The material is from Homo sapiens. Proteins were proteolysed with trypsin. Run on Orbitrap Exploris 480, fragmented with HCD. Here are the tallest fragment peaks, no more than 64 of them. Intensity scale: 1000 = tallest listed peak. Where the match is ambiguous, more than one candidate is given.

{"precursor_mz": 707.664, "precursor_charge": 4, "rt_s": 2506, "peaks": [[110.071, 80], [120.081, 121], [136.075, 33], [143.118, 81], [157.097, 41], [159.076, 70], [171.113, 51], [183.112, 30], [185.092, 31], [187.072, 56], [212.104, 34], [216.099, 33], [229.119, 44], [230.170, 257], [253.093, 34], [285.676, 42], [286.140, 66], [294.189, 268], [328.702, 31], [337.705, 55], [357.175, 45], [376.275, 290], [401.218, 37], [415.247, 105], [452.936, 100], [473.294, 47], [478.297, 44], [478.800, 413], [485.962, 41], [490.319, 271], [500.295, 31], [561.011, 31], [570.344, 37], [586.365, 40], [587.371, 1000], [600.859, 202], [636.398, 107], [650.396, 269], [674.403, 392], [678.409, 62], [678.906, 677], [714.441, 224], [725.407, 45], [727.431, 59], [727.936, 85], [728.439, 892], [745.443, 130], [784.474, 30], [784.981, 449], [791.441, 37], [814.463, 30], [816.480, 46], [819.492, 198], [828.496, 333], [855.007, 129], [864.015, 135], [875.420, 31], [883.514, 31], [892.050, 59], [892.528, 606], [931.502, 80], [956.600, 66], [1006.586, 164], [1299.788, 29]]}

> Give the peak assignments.
y1 +K(+229.16) 376.275, y2 +N 490.319, y3 +P 587.371, y3^2+ 294.189, y4 +S 674.403, y4^2+ 337.705, y5 +A 745.443, y6 +A 816.480, y7 +N(+0.98) 931.502, y15^2+ 814.463, b2 +(+229.16)-GQ 415.247, b5 +PSK(+229.16) 956.600, b5^2+ 478.800, b7^2+ +PF 600.859, b8 +V 1299.788, b8^2+ 650.396, b9^2+ +G 678.906, b10^2+ +V 728.439, b11^2+ +L 784.981, b12^2+ +S 828.496, b13^2+ +A 864.015, b14^2+ +G 892.528, b16^2+ +IN(+0.98) 1006.586, y2-17 473.294, y3-17 570.344, y3-17^2+ 285.676, y4-18^2+ 328.702, y5-18 727.431, b12-18^2+ 819.492, b13-18^2+ 855.007, b14-18^2+ 883.514, int(GI-28) 143.118, int(VG) 157.097, int(SA) 159.076, int(GI) 171.113, int(PS) 185.092, int(N(+0.98)A) 187.072, int(PN) 212.104, int(SAG) 216.099, int(IN(+0.98)) 229.119, int(GIN(+0.98)) 286.140, int(AGIN(+0.98)) 357.175, int(PFVG) 401.218, imm F 120.081, whole tag 230.170

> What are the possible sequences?
1. (+229.16)-GQPSK(+229.16)PFVGVLSAGIN(+0.98)AASPNK(+229.16) 99%